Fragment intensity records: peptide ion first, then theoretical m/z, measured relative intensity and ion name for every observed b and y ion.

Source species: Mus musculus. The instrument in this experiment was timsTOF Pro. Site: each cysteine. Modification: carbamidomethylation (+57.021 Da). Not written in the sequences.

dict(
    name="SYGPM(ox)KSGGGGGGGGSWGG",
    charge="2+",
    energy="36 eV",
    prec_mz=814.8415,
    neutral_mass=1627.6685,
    mz_values=np.array([319.140,405.177,406.172,463.194,520.215,552.212,577.237,634.258,680.307,691.279,748.301,767.339,805.322,824.361,862.344,881.382,938.404,949.376,995.425,1052.447]),
    intensity_values=np.array([78,45,27,72,58,43,67,57,75,64,50,22,50,63,48,100,51,65,67,65]),
    ann=["y3","b4","y4","y5","y6","b5","y7","y8","b6","y9","y10","b7","y11","b8","y12","b9","b10","y13","b11","b12"]
)

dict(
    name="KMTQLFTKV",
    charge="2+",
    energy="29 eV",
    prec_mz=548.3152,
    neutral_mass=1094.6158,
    mz_values=np.array([347.229,489.249,494.297,602.333,607.381,735.440,749.401,836.488,850.449,967.528,978.544]),
    intensity_values=np.array([41,36,16,89,34,67,65,16,100,36,50]),
    ann=["y3","b4","y4","b5","y5","y6","b6","y7","b7","y8","b8"]
)

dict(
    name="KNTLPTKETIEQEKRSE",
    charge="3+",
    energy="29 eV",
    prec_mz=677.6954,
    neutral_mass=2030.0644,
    mz_values=np.array([391.194,457.277,519.289,655.377,776.390,787.905,894.971,912.515,951.992]),
    intensity_values=np.array([59,39,100,79,54,99,59,29,84]),
    ann=["y3","b4","y4","b6","y6","y13 2+","y15 2+","b8","y16 2+"]
)

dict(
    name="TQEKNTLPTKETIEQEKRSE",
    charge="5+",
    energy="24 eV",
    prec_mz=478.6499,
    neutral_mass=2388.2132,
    mz_values=np.array([359.156,391.194,453.220,487.251,509.762,519.289,560.286,601.294,624.807,648.331,688.854,702.342,739.378,776.390,787.905,844.447,905.432]),
    intensity_values=np.array([21,27,36,53,29,30,91,38,21,21,42,100,38,30,46,35,17]),
    ann=["b3","y3","y7 2+","b4","y8 2+","y4","y9 2+","b5","y10 2+","y5","y11 2+","b6","y12 2+","y6","y13 2+","y14 2+","y7"]
)

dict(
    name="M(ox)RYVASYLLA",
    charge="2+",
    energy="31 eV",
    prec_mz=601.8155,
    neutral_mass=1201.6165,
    mz_values=np.array([316.223,566.276,637.313,724.345,887.408,1000.492]),
    intensity_values=np.array([33,22,21,44,100,34]),
    ann=["y3","b4","b5","b6","b7","b8"]
)

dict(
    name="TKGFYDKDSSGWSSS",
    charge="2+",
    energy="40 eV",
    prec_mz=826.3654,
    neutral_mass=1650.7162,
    mz_values=np.array([434.240,466.193,523.215,597.303,610.247,712.330,812.306,840.425,940.401,955.452,1042.484,1055.428]),
    intensity_values=np.array([66,15,94,34,56,50,34,59,50,49,100,69]),
    ann=["b4","y4","y5","b5","y6","b6","y8","b7","y9","b8","b9","y10"]
)

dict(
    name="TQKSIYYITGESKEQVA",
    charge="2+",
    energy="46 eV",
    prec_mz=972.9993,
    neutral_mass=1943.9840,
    mz_values=np.array([558.325,661.352,721.388,884.451,948.463,997.535,1061.547,1098.583]),
    intensity_values=np.array([46,98,45,11,54,11,100,23]),
    ann=["b5","y6","b6","b7","y9","b8","y10","b9"]
)

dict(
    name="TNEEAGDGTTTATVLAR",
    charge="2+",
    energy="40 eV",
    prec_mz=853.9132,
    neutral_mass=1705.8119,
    mz_values=np.array([345.140,359.240,458.309,474.183,545.220,559.356,602.242,630.393,717.269,731.441,774.290,832.489,875.338,933.536,976.385,990.558]),
    intensity_values=np.array([46,96,54,100,63,34,15,44,51,25,34,44,24,18,34,27]),
    ann=["b3","y3","y4","b4","b5","y5","b6","y6","b7","y7","b8","y8","b9","y9","b10","y10"]
)

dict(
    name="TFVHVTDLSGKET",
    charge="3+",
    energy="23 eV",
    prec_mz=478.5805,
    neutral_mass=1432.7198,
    mz_values=np.array([377.203,400.701,434.225,457.243,475.245,485.251,500.759,521.257,543.775,584.319,593.309,593.317,634.341,657.838,666.843,685.367,749.368,800.394,850.415,913.478,949.484,1000.510,1057.531]),
    intensity_values=np.array([36,45,28,38,19,27,37,53,65,38,100,33,30,41,59,35,22,61,22,35,49,27,13]),
    ann=["y3","b7 2+","y4","b8 2+","y9 2+","b4","b9 2+","y5","y10 2+","b5","y11 2+","b11 2+","y6","b12 2+","y12 2+","b6","y7","b7","y8","b8","y9","b9","b10"]
)

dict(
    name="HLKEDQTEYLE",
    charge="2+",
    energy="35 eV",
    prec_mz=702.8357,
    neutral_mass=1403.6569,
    mz_values=np.array([379.245,424.208,508.288,553.250,623.315,654.298,751.373,782.357,852.421,897.384,981.464]),
    intensity_values=np.array([38,22,24,18,76,63,44,100,25,58,57]),
    ann=["b3","y3","b4","y4","b5","y5","b6","y6","b7","y7","b8"]
)

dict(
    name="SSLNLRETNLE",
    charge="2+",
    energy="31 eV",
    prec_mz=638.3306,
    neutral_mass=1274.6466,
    mz_values=np.array([476.235,671.383,761.379,800.426,874.463,901.474,988.506,1015.517,1101.590]),
    intensity_values=np.array([35,29,56,90,27,100,55,88,69]),
    ann=["y4","b6","y6","b7","y7","b8","y8","b9","y9"]
)

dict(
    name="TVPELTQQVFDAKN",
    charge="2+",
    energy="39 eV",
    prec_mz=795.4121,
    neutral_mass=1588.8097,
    mz_values=np.array([332.193,427.219,540.303,594.288,693.357,949.474,1050.521]),
    intensity_values=np.array([100,63,57,63,44,37,93]),
    ann=["y3","b4","b5","y5","y6","y8","y9"]
)

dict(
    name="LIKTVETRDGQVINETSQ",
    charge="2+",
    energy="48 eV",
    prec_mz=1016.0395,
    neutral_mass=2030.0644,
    mz_values=np.array([335.156,456.318,464.199,578.242,684.429,691.326,785.477,975.474,1056.605]),
    intensity_values=np.array([61,32,70,47,40,100,55,27,23]),
    ann=["y3","b4","y4","y5","b6","y6","b7","y9","b9"]
)